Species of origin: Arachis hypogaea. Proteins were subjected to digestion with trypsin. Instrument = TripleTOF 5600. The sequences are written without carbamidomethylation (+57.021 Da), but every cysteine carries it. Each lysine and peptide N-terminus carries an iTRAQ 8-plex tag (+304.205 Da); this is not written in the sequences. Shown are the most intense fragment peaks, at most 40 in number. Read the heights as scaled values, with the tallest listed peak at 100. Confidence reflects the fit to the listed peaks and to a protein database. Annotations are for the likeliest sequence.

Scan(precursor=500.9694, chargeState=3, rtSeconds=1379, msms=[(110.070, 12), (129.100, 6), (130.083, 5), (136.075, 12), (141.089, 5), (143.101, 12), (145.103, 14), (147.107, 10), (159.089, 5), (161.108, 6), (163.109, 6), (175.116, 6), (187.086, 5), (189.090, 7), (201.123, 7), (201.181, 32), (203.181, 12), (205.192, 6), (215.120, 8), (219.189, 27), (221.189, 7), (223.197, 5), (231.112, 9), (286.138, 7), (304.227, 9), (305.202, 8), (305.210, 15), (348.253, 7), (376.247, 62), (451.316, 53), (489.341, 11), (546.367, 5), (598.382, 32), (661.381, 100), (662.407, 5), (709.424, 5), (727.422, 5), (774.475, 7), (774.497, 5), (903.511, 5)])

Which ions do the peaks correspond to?
286.138: IGD internal
305.210: intact tag
348.253: a1
376.247: b1
451.316: y1
489.341: b2
598.382: y2
661.381: b4
709.424: y3-H2O
727.422: y3
774.475: b5
903.511: b6

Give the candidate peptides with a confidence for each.
AIGDIEFK [98%]

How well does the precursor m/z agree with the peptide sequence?
The deviation from the calculated m/z of 500.9676 is +3.6 ppm.

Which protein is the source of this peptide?
protein-serine/threonine phosphatase (Ahy_A09g046720, A0A445BQQ2), residues 254 to 261 (shared; other genes: 1).

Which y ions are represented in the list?
y1, y2 and y3.

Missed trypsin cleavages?
It has none.